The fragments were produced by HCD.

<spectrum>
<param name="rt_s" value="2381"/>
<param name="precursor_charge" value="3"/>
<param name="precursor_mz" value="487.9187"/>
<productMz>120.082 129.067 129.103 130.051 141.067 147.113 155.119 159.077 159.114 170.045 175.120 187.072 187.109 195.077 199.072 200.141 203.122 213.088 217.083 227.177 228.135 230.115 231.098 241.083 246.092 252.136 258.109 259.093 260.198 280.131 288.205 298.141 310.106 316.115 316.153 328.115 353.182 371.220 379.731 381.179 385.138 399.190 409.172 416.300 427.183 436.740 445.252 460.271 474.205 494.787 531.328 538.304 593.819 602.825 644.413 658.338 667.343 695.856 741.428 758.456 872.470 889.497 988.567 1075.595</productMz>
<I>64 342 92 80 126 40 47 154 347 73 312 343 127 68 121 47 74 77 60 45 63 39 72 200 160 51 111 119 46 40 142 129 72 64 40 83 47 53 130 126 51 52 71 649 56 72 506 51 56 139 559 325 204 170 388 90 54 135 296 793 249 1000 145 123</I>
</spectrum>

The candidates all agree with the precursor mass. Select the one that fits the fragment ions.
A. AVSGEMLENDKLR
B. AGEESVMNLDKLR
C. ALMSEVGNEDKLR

Choose B, AGEESVMNLDKLR.

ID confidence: 0.99
Fragment ions: {"129.067": "b(2)", "159.077": "int GE-CO", "159.114": "int SV-CO", "175.120": "y(1)", "187.072": "int GE", "187.109": "int SV", "199.072": "int ES-H2O", "200.141": "y(3)-NH3^2", "217.083": "int ES", "228.135": "int NL", "230.115": "a(3)", "231.098": "int EE-CO", "241.083": "int EE-H2O", "246.092": "int MN", "258.109": "b(3)", "259.093": "int EE", "288.205": "y(2)", "298.141": "int ESV-H2O", "316.115": "int GEE", "316.153": "int ESV", "371.220": "y(6)-NH3^2", "379.731": "y(6)^2", "416.300": "y(3)", "436.740": "y(7)-NH3^2", "445.252": "y(7)^2", "474.205": "int MNLD", "494.787": "y(8)^2", "531.328": "y(4)", "538.304": "y(9)^2", "593.819": "y(10)-H2O^2", "602.825": "y(10)^2", "644.413": "y(5)", "658.338": "y(11)-H2O^2", "667.343": "y(11)^2", "695.856": "y(12)^2", "741.428": "y(6)-NH3", "758.456": "y(6)", "872.470": "y(7)-NH3", "889.497": "y(7)", "988.567": "y(8)", "1075.595": "y(9)"}